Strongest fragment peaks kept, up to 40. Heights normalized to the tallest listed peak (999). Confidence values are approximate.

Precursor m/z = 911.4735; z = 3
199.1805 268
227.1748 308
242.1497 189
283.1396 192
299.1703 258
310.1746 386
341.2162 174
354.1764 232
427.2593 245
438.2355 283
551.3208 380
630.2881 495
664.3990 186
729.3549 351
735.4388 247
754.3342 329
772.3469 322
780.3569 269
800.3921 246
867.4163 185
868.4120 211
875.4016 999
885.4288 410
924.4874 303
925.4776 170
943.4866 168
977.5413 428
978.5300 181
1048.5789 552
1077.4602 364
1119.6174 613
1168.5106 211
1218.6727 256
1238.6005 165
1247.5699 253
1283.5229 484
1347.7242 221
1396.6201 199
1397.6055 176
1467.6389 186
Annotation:
y2 +YK 310.17
y3 +Q 438.24
y4 +L 551.32
y5 +L 664.40
y6 +A 735.44
y8 +NQ 977.54
y9 +A 1048.58
y10 +A 1119.62
y11 +V 1218.67
y12 +E 1347.72
y18++ 924.49
b3 +NAI 299.17
b8 772.35
b9 +I 885.43
b14 1238.60
b8-H2O 754.33
b9-H2O 867.42
b9-NH3 868.41
LL-CO internal 199.18
LL internal 227.17
LQ internal 242.15
PGAG internal 283.14
PGAGA internal 354.18
Candidate sequences:
1. NAIDDGSVIPGAGAFEVAANQALLQYK | 0.90
Mods: none; Molecular formula: C121H190N32O40; Monoisotopic mass: 2731.3817 Da; Bonds covered: 14 of 26; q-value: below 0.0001; Source protein: T-complex protein 1 subunit zeta (100116924, A0A7M7G7V0); Measured neutral mass: 2731.399 Da; Stretches of unproven order: N1-I3, D4-V8, P10-A14, N20-Q21, Y26-K27

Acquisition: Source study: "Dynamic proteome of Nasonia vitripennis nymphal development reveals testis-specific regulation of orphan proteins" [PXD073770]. Organism(s): Nasonia vitripennis. Digestion: trypsin. MS used: Q Exactive HF.